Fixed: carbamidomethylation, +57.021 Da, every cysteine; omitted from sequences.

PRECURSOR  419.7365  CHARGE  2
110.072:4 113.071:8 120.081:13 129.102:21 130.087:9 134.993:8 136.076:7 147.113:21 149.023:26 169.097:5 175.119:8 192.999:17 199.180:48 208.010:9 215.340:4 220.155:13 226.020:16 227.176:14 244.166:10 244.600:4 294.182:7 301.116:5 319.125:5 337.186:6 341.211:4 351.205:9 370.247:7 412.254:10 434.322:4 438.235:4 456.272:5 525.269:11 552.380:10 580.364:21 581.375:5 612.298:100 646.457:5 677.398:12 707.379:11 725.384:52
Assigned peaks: 147.113 (y1+) | 294.182 (y2+) | 351.205 (y3+) | 438.235 (y4+) | 525.269 (y5+) | 612.298 (y6+) | 725.384 (y7+) | 227.176 (b2+) | 129.102 (y1-H2O+) | 130.087 (y1-NH3+) | 707.379 (y7-H2O+) | 199.180 (a2+) | 319.125 (internal SSSG) | 120.081 (immonium F)
Top candidate: ILSSSGFK
Reliability: almost certain, 99%
Modified residues: none
Calculated monoisotopic mass: 837.4596 Da
Intensity explained: 58%
Cleavages seen: 7 of 7
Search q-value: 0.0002
Protein match: Small ribosomal subunit protein mS42 (RSM26, P47141)

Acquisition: This one is from Saccharomyces cerevisiae. Experimental condition: material: mitochondria. Proteins were proteolysed with trypsin. These spectra were measured on Orbitrap Exploris 480.